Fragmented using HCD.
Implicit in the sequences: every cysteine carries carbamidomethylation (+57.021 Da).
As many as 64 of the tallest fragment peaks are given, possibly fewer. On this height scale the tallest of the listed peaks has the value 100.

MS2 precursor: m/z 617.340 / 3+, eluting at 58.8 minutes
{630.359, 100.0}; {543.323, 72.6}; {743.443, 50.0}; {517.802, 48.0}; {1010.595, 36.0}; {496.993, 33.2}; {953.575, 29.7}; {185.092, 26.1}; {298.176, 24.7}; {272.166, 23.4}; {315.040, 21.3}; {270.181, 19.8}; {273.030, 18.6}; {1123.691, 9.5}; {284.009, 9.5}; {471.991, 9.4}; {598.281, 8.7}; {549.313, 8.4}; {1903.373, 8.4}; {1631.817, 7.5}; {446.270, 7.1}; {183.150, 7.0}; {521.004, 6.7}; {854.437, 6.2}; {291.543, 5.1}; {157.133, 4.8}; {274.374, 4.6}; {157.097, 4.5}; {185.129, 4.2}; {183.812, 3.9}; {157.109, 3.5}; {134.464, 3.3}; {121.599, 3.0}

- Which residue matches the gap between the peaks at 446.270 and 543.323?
  The gap comes to 97.053. The residue that fits is proline (P), residue mass 97.053.

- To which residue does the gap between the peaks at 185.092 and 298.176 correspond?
  Here the gap is 113.084, a match for leucine or isoleucine (L/I) with its residue mass of 113.084.

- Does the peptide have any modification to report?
  Yes, it has acetylation on the N-terminus.

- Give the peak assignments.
  y6: 630.359
y5: 543.323
y7: 743.443
y10: 1010.595
y9: 953.575
b2: 185.092
b3: 298.176
y5^2+: 272.166
a3: 270.181
y11: 1123.691
b6: 598.281
y4: 446.270
internal AL-CO: 157.133
a2: 157.097
internal AL: 185.129
y1-H2O: 157.109

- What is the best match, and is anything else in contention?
  (ac)-AALENGELGPLLSPGTLR
Reliability: firm
Runners-up: nothing close

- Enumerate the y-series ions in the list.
  y4, y5, y6, y7, y9, y10 and y11.

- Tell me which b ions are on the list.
  b2, b3 and b6.